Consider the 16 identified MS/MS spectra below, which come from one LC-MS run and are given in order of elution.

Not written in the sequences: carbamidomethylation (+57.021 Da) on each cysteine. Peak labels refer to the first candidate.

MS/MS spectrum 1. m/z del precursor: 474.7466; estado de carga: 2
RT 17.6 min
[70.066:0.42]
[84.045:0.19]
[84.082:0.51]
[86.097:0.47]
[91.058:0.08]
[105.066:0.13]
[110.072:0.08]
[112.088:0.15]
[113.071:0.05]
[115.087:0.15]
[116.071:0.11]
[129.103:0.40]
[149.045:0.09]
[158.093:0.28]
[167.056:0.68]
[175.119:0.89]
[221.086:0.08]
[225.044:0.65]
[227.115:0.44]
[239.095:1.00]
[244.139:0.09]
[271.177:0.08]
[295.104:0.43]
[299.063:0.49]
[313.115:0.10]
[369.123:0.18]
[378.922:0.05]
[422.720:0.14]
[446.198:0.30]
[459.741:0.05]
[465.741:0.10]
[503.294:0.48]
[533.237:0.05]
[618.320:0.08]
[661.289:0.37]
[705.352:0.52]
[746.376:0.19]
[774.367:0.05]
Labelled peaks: {"y1 +R": 175.119, "y4 +SQL": 503.294, "y5 +D": 618.320, "y6 +S": 705.352, "b2 +SR": 244.139, "b4 +SD": 446.198, "b5 +S": 533.237, "b6 +Q": 661.289, "b7 +L": 774.367, "y1-17": 158.093, "y2-17": 271.177, "y7-17^2": 422.720, "b2-17": 227.115, "a7": 746.376, "parent-18^2": 465.741, "immonium Q-17": 84.045, "immonium L/I": 86.097, "immonium R-17": 112.088}
Plausible peptides: {"SRSDSQLR": 0.99}

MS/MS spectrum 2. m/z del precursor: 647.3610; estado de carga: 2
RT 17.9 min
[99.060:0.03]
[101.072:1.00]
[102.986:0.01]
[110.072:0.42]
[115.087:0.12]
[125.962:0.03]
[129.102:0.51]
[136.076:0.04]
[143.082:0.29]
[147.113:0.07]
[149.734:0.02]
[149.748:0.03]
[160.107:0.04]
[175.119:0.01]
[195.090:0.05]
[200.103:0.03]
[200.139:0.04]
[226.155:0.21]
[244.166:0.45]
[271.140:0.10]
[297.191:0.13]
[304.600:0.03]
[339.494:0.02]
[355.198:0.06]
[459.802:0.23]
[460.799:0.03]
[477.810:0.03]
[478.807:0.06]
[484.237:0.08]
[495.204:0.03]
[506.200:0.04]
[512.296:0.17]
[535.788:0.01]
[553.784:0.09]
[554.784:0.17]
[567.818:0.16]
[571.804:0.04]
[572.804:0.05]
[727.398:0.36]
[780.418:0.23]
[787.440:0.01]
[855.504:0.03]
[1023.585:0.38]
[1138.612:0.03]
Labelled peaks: {"y1 +K": 147.113, "y2 +P": 244.166, "y6": 727.398, "y9 +PAK": 1023.585, "y9^2": 512.296, "b2 +AA": 143.082, "b3 +Q": 271.140, "y1-18": 129.102, "y2-18": 226.155, "y3-18": 355.198, "y4-18": 484.237, "a2": 115.087, "internal PAK": 297.191, "immonium Q": 101.072}
Plausible peptides: {"AAQPAKPKEEPK": 0.99}

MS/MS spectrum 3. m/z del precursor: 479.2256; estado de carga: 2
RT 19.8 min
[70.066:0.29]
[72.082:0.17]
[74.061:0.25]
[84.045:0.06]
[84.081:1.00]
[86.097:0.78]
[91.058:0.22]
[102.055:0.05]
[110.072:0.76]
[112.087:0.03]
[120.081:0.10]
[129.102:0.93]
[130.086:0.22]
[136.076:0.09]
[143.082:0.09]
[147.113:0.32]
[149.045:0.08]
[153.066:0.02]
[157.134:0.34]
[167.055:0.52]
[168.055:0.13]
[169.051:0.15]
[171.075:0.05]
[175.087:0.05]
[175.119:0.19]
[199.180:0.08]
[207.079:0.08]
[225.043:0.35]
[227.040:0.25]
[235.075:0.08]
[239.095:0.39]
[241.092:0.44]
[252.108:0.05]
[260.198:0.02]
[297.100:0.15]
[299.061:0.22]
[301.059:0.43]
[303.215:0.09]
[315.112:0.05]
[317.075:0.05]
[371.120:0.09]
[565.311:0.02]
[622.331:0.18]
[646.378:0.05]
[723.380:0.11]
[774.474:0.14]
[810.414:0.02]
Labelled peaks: {"y1 +K": 147.113, "y2 +R": 303.215, "y4 +FD": 565.311, "y5 +G": 622.331, "y6 +T": 723.380, "y7 +S": 810.414, "b2 +M[Oxidation]S": 235.075, "y1-18": 129.102, "y1-17": 130.086, "b2-64": 171.075, "a2": 207.079, "immonium T": 74.061, "immonium K-17": 84.081, "immonium R-17": 112.087, "immonium F": 120.081}
Plausible peptides: {"M[Oxidation]STGFDRK": 0.90}

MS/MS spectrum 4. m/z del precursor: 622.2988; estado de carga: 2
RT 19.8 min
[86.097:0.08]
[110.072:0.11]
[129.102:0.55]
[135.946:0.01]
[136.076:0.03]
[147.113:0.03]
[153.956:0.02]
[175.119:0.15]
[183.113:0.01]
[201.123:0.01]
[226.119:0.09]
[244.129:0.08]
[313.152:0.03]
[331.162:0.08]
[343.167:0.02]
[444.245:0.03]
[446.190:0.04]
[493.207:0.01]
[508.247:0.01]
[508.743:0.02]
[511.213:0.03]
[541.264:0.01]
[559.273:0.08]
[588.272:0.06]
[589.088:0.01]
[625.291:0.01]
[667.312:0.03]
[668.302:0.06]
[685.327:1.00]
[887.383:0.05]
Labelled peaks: {"y1 +R": 175.119, "y5": 588.272, "y6 +P": 685.327, "y6^2": 343.167, "y8 +SD": 887.383, "y9^2 +K": 508.247, "b4": 444.245, "b5 +D": 559.273, "y6-18": 667.312, "y6-17": 668.302, "b5-18": 541.264, "a2": 201.123, "internal DK": 244.129, "internal DKS-18": 313.152, "internal DKS": 331.162, "internal DKSD": 446.190, "internal PPNSD": 511.213, "immonium L/I": 86.097}
Plausible peptides: {"LDKSDPPNSDR": 0.99}

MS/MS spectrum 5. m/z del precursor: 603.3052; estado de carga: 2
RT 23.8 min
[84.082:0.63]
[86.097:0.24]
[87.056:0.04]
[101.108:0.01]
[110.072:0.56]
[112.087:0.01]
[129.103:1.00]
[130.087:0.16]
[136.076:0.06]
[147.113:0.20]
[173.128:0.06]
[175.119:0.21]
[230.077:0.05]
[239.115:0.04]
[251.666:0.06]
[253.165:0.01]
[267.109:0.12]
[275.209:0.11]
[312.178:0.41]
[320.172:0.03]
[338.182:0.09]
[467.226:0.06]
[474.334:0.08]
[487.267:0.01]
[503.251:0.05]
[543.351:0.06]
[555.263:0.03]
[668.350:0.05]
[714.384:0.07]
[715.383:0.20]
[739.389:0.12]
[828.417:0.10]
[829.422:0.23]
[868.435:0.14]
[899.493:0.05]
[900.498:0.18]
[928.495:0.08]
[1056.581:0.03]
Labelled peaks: {"y1 +R": 175.119, "y2 +H": 312.178, "y5 +GAD": 555.263, "y6 +I": 668.350, "y7 +A": 739.389, "y8 +E": 868.435, "y9^2 +H": 503.251, "b3 +SIH": 338.182, "b4 +E": 467.226, "b3-18": 320.172, "a2": 173.128, "immonium L/I": 86.097, "immonium H": 110.072, "immonium R-17": 112.087}
Plausible peptides: {"SIHEAIGADHR": 0.99}

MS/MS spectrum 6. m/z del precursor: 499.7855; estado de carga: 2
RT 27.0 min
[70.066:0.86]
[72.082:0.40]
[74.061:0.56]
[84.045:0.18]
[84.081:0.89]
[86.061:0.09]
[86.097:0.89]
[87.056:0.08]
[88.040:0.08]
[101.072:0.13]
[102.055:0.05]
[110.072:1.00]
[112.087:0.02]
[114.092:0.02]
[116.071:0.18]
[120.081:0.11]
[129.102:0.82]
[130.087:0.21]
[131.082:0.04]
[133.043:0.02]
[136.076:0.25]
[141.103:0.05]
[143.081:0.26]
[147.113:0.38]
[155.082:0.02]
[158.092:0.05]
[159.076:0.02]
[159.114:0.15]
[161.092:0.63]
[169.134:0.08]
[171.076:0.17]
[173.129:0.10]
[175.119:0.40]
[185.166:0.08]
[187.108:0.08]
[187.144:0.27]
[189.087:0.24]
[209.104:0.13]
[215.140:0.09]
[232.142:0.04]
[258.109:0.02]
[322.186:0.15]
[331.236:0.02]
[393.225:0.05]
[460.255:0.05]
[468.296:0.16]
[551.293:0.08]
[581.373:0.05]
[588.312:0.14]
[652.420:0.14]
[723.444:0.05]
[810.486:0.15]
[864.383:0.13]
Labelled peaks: {"y1 +K": 147.113, "y3 +AL": 331.236, "y4 +H": 468.296, "y5 +I": 581.373, "y6 +A": 652.420, "y7 +A": 723.444, "y8 +S": 810.486, "b2 +TS": 189.087, "y1-18": 129.102, "y1-17": 130.087, "b2-18": 171.076, "b3-18": 258.109, "a1": 74.061, "a2": 161.092, "internal SA-28": 131.082, "internal AA": 143.081, "internal SA": 159.076, "internal HA": 209.104, "internal AIH": 322.186, "internal AAIH": 393.225, "immonium K-17": 84.081, "immonium L/I": 86.097, "immonium H": 110.072}
Plausible peptides: {"TSSAAIHALK": 0.99}

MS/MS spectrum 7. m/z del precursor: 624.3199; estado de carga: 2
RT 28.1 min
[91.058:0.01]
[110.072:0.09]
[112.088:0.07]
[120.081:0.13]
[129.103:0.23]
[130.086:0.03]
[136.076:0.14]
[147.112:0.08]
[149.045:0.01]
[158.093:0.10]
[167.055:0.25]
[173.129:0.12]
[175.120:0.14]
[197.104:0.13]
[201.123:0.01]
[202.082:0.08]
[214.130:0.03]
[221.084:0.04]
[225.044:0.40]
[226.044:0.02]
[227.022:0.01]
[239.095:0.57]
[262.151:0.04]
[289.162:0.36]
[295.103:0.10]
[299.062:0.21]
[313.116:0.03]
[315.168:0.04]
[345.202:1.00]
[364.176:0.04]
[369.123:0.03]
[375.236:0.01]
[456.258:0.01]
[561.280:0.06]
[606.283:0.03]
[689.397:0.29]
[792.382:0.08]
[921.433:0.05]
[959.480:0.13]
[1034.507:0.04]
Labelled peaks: {"y1 +R": 175.120, "y3 +GG": 289.162, "y6 +TTD": 606.283, "y8 +SV": 792.382, "y9 +E": 921.433, "y10 +L": 1034.507, "b2 +GR": 214.130, "b4 +LE": 456.258, "b9": 959.480, "y1-17": 158.093, "b2-17": 197.104, "immonium R-17": 112.088}
Plausible peptides: {"GRLESVTTDGGR": 0.99}

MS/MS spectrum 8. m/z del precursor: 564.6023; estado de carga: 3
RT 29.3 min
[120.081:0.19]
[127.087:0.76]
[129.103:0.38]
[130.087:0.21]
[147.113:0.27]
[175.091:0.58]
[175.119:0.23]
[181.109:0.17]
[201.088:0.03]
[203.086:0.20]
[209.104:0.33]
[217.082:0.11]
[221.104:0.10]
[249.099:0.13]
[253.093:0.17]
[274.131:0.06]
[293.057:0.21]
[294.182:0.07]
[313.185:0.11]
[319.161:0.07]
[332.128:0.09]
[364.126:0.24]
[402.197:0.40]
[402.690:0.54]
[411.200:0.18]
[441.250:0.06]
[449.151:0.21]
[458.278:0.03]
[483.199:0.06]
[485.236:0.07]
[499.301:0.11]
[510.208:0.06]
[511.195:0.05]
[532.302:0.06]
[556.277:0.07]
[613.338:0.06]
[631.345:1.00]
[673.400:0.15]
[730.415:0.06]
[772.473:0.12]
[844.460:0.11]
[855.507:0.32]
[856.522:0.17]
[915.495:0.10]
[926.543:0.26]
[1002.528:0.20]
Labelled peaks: {"y1 +K": 147.113, "y3 +GD": 319.161, "y6 +PSK": 631.345, "y7 +V": 730.415, "y8 +N": 844.460, "y9 +A": 915.495, "y10 +S": 1002.528, "b2 +AM": 203.086, "b3 +E": 332.128, "y1-18": 129.103, "y1-17": 130.087, "y6-18": 613.338, "a2": 175.091, "internal PSKGD": 485.236}
Plausible peptides: {"AMEAASESANVPSKGDK": 0.99}

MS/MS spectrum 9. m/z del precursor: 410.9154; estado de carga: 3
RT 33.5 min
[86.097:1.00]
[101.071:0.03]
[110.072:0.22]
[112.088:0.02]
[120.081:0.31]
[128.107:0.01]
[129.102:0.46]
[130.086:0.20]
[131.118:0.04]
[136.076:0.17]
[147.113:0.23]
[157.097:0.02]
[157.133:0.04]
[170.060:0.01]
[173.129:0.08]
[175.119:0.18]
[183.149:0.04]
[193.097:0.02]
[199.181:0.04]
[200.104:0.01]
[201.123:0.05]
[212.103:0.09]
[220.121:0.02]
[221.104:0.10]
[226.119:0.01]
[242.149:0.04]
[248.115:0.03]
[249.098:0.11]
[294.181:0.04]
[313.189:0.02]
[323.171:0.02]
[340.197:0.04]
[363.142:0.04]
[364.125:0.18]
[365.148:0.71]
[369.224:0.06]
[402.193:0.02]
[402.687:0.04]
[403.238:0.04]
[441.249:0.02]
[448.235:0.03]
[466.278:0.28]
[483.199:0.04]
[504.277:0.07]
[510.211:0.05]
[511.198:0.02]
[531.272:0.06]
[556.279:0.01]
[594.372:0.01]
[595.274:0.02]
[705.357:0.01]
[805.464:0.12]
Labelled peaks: {"y1 +R": 175.119, "y3 +PP": 369.224, "y4 +P": 466.278, "y5 +K": 594.372, "y7 +PN": 805.464, "y7^2": 403.238, "b2 +IQ": 242.149, "b3 +A": 313.189, "internal PNK": 340.197, "immonium L/I": 86.097, "immonium Q": 101.071, "immonium R-17": 112.088}
Plausible peptides: {"IQALPNKPPPR": 0.99}

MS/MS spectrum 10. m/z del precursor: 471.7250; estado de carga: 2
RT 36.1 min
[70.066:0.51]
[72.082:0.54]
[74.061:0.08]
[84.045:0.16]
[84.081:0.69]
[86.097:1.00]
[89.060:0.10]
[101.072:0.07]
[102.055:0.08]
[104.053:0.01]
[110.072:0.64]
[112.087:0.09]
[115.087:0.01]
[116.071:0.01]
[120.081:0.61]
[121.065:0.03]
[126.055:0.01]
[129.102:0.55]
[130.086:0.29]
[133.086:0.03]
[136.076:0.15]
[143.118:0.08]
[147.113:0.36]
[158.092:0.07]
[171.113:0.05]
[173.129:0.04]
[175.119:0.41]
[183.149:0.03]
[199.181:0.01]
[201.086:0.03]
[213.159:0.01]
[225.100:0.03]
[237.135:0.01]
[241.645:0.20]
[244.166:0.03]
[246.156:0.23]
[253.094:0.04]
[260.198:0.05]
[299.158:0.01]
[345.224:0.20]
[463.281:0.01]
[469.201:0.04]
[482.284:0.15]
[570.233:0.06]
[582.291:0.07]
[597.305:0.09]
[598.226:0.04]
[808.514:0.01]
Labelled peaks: {"y1 +R": 175.119, "y2 +A": 246.156, "y3 +V": 345.224, "y4 +H": 482.284, "y4^2": 241.645, "y5 +D": 597.305, "y5^2": 299.158, "b5": 598.226, "y1-17": 158.092, "a1": 84.045, "a5": 570.233, "internal VA-28": 143.118, "internal VA": 171.113, "internal DH-28": 225.100, "internal HV": 237.135, "internal DH": 253.094, "immonium V": 72.082, "immonium Q": 101.072, "immonium H": 110.072, "immonium R-17": 112.087, "immonium F": 120.081}
Plausible peptides: {"[Gln->pyro-Glu]-QSFDHVAR": 0.99}

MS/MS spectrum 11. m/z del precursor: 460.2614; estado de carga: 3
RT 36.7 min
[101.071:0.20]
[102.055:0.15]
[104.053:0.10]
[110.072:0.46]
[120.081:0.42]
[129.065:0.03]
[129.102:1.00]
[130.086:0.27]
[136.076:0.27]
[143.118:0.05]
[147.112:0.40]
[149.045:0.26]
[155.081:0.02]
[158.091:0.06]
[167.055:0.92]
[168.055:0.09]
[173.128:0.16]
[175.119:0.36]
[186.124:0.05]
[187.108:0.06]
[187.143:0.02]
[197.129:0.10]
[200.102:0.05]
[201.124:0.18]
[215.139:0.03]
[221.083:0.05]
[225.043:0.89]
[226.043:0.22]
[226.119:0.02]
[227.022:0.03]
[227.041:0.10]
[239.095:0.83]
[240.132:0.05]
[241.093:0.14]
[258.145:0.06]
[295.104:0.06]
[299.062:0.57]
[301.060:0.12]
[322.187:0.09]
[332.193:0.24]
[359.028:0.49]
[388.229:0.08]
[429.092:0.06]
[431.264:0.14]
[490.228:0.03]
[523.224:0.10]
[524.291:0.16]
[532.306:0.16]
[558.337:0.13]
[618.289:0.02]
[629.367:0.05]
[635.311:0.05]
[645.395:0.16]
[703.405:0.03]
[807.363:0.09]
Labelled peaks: {"y1 +K": 147.112, "y3 +GQ": 332.193, "y4 +V": 431.264, "y5 +T": 532.306, "y6 +L": 645.395, "b5": 635.311, "b9^2": 524.291, "y1-18": 129.102, "y1-17": 130.086, "y2-17": 258.145, "b4-17": 490.228, "b5-17": 618.289, "immonium Q": 101.071, "immonium Y": 136.076}
Plausible peptides: {"KYTNQVLTVGQK": 0.99}

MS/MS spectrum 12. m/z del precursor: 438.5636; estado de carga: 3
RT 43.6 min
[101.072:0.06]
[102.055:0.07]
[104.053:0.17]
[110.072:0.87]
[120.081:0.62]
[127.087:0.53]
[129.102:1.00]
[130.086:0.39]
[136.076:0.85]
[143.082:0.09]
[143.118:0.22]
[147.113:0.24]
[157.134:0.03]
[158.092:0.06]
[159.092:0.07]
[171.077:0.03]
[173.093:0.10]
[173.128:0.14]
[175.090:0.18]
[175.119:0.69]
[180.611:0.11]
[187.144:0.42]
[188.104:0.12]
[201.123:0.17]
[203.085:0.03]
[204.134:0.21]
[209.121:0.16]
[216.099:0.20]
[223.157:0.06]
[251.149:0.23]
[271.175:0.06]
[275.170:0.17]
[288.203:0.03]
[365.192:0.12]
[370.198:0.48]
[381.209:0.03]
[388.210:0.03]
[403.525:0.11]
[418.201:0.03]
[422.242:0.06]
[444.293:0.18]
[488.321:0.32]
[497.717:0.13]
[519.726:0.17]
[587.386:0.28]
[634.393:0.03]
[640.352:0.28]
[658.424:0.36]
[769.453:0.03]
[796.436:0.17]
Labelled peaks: {"y1 +K": 147.113, "y2 +G": 204.134, "y3 +A": 275.170, "y4 +F": 422.242, "b2 +HL": 251.149, "b3 +H": 388.210, "b7^2": 365.192, "y1-18": 129.102, "y1-17": 130.086, "b3-18": 370.198, "a2": 223.157, "immonium H": 110.072, "immonium F": 120.081, "immonium Y": 136.076}
Plausible peptides: {"HLHLGGNYFAGK": 0.99}

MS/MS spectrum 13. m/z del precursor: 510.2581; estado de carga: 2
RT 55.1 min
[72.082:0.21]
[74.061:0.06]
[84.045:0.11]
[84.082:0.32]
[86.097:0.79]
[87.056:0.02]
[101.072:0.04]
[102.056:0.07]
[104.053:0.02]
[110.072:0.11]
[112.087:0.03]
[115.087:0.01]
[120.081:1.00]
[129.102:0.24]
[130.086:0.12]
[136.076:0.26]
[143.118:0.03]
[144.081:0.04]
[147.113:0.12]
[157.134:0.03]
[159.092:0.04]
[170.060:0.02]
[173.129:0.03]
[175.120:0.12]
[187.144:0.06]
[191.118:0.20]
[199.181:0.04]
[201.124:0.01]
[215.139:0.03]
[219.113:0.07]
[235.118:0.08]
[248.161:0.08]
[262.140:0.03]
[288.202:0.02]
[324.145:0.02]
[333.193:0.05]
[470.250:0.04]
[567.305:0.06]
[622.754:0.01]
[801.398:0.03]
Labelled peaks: {"y1 +K": 147.113, "y2 +W": 333.193, "y3 +H": 470.250, "y4 +P": 567.305, "y6 +FS": 801.398, "b2 +FA": 219.113, "y1-18": 129.102, "y1-17": 130.086, "a2": 191.118, "immonium K-17": 84.082, "immonium H": 110.072, "immonium F": 120.081, "immonium W": 159.092}
Plausible peptides: {"FAFSPHWK": 0.99}

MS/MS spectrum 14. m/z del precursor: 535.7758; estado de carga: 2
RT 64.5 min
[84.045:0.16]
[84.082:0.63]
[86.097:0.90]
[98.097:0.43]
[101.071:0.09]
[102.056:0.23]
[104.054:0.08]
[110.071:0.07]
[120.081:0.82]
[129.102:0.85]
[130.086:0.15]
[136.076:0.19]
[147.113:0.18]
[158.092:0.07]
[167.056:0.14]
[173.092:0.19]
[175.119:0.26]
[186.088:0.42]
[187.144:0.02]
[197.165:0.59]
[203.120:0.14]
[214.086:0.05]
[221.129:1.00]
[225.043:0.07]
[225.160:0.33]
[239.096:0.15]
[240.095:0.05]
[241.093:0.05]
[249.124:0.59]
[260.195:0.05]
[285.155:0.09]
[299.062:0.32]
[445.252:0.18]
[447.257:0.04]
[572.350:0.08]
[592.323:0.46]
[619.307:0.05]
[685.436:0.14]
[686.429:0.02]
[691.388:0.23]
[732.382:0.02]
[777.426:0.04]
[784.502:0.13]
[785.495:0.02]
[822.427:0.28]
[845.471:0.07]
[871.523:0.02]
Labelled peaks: {"y1 +R": 175.119, "y5": 445.252, "y6 +F": 592.323, "y7 +V": 691.388, "y8 +M": 822.427, "b2 +TF": 249.124, "y1-17": 158.092, "a2": 221.129, "immonium M": 104.054, "immonium F": 120.081}
Plausible peptides: {"TFMVFGGGVR": 0.99}
Apparently also in the isolation window: ANVVINLIGR/2 at m/z 534.83, with b2 186.088, b3 285.155, y5 572.350, y6 685.436, y7 784.502

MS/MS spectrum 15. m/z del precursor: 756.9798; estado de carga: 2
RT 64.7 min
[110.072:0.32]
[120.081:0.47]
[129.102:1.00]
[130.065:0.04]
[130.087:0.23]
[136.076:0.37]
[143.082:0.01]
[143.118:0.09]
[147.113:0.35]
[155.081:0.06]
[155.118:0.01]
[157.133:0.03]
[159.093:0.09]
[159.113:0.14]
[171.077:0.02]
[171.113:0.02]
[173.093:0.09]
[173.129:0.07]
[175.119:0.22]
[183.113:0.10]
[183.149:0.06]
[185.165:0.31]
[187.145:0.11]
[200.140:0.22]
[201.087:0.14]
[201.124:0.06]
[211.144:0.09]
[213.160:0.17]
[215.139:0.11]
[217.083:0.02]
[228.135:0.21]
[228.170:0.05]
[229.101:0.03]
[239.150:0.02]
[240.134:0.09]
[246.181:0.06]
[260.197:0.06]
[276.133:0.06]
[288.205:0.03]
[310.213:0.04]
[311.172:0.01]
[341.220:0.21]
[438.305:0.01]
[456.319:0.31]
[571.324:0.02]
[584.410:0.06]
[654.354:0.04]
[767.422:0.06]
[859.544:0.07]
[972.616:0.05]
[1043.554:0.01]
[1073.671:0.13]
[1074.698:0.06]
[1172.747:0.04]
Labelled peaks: {"y1 +K": 147.113, "y2 +V": 246.181, "y4 +PI": 456.319, "y5 +K": 584.410, "y7 +FQ": 859.544, "y8 +L": 972.616, "y9 +T": 1073.671, "y10 +V": 1172.747, "b2 +LV": 213.160, "b3 +Q": 341.220, "y1-18": 129.102, "y1-17": 130.087, "y2-18": 228.170, "y4-18": 438.305, "a2": 185.165, "internal PIV": 310.213, "immonium F": 120.081}
Plausible peptides: {"LVQVTLFQKPIVK": 0.99}

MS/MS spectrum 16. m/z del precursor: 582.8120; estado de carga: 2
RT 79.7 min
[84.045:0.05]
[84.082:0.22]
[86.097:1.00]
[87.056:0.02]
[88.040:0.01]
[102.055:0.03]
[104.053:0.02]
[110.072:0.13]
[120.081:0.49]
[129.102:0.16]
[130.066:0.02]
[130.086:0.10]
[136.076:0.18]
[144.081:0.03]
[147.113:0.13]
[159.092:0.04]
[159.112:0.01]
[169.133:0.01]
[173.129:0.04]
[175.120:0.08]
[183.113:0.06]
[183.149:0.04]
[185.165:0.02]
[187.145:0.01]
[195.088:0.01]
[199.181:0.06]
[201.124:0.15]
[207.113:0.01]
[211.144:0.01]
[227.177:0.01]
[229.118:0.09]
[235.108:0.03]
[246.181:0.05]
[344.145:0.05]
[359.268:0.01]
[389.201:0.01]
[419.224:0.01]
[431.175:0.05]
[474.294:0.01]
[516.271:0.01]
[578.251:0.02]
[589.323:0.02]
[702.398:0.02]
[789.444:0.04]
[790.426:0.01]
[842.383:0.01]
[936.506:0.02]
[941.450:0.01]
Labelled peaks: {"y1 +K": 147.113, "y2 +V": 246.181, "y3 +I": 359.268, "y4 +D": 474.294, "y5 +D": 589.323, "y6 +I": 702.398, "y7 +S": 789.444, "y8 +F": 936.506, "b2 +LD": 229.118, "y1-18": 129.102, "y1-17": 130.086, "a2": 201.124, "internal FS-28": 207.113, "internal FS": 235.108, "internal IDD": 344.145, "internal SIDD": 431.175, "immonium K-17": 84.082, "immonium L/I": 86.097, "immonium D": 88.040, "immonium F": 120.081}
Plausible peptides: {"LDFSIDDIVK": 0.99}

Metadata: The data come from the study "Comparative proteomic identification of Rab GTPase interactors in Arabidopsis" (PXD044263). The sample under study is from Arabidopsis thaliana. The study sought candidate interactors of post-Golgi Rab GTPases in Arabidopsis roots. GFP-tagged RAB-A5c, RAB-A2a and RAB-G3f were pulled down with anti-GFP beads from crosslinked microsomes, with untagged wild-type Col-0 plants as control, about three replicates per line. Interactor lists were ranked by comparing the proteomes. Conditions of this sample: strain: Col-0; material: roots; treatment: naphthyl acetic acid; dose: 5 µM; time: 3 days after treatment (17 days growth); medium: 0.3x Murashige and Skoog, 1% sucrose, liquid; extract: anti-GFP co-immunoprecipitation of crosslinked microsomes. Protein cleavage by trypsin. Run on Q Exactive.